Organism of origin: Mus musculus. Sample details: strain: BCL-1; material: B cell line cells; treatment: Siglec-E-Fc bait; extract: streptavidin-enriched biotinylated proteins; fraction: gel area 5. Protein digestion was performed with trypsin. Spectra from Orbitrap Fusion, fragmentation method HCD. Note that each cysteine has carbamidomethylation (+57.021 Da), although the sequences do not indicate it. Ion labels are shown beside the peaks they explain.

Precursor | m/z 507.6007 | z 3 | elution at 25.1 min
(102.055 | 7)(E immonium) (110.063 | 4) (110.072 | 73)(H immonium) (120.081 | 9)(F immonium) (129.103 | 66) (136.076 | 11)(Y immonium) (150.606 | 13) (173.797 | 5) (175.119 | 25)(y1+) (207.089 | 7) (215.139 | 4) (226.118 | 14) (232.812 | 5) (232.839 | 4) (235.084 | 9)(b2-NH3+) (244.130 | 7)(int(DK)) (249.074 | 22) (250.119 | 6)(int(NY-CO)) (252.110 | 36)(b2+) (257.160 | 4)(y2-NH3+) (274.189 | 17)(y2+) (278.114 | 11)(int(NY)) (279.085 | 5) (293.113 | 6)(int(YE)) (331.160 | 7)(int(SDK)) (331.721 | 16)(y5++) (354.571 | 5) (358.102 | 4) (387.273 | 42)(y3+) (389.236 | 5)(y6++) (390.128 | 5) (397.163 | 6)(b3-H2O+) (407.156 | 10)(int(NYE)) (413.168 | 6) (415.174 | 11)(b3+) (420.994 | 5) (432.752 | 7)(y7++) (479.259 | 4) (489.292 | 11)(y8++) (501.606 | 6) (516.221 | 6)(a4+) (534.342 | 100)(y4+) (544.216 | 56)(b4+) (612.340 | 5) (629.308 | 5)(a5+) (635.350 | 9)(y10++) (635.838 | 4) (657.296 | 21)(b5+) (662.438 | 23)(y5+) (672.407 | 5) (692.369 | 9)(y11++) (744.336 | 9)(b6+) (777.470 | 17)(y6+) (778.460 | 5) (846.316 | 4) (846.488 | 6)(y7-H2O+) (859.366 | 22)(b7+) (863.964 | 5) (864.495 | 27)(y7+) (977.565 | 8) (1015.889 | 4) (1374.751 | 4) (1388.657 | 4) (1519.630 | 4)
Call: HNYEISDKFLVR
Conf.: 99%
Molecular formula: C69H105N19O20
Theoretical neutral mass: 1519.7783 Da
Mass error: +1.3 ppm
Explained intensity: 73%